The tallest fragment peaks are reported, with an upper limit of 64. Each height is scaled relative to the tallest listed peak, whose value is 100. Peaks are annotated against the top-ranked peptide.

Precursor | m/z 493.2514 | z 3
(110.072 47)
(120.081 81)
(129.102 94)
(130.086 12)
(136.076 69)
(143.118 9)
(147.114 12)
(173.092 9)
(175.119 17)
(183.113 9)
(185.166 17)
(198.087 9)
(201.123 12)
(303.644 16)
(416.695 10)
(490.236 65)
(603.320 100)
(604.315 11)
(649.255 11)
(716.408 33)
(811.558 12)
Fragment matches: 175.119 = y1; 490.236 = y5; 603.320 = y6; 716.408 = y7; 649.255 = b6; 183.113 = LS-18 internal; 201.123 = LS internal; 120.081 = imm F
Best candidate: FDGNSQLLLSNGGR
ID confidence: fairly high
Error: +0.2 ppm
Intensity explained: 50%
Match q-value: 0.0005
Species: Streptococcus mutans
Observed mass: 1476.732 Da
Order taken from the database: F1-Q6, S10-G13

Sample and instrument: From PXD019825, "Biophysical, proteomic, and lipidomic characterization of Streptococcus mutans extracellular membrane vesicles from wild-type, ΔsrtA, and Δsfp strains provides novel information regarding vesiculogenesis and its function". The sample was taken from Streptococcus mutans serotype C. Proteolytic enzyme: trypsin. Analysis was carried out on Q Exactive HF.